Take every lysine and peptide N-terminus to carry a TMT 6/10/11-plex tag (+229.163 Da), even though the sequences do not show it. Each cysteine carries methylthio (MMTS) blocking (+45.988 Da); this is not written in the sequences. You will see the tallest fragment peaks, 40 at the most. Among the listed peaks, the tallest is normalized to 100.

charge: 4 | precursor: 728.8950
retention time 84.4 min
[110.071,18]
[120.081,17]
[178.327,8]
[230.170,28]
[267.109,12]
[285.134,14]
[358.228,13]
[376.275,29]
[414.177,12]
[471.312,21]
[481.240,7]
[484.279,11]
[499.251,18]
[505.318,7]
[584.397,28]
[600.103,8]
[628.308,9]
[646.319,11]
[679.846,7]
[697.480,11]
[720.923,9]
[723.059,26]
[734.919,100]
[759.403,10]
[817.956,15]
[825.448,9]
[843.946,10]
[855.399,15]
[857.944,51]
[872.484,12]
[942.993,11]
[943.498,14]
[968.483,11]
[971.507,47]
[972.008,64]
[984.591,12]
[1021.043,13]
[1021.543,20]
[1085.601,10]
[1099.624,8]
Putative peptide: QLLLTADDRVNPCIGGVILFHETL (high)
Error: +0.2 ppm; Matched intensity: 78%; Neutral mass: 2911.551 Da; Specificity: one end was not made by the enzyme; Stretches of unproven order: T5-D7, R9-N11, P12-C13, H21-L24
Assignments:
- 734.919: b11^2
- 972.008: b16^2 13C
- 857.944: b13^2
- 971.507: b16^2
- 584.397: b3
- 230.170: whole tag
- 471.312: b2
- 1021.543: b17^2 13C
- 499.251: y4
- 110.071: immonium H
- 120.081: immonium F
- 943.498: b15^2 13C
- 285.134: int FH
- 358.228: b1
- 1021.043: b17^2
- 984.591: b7
- 872.484: y7
- 414.177: int FHE
- 267.109: int HE
- 646.319: y5
- 942.993: b15^2
- 697.480: b4
- 759.403: y6
- 1085.601: y10
- 628.308: y5-18
- 1099.624: b8
- 481.240: y4-18

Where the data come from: The material is from Mus musculus. Recorded for this sample: strain: C57BL/6J; material: quadriceps muscle; extract: TiO2 phosphopeptide enrichment (acetyl-lysine flow-through); sex: male; mixed groups: young, aged, aged + Corylin, pooled reference. The proteins were cleaved with trypsin. Mass spectrometer: Orbitrap Fusion Lumos.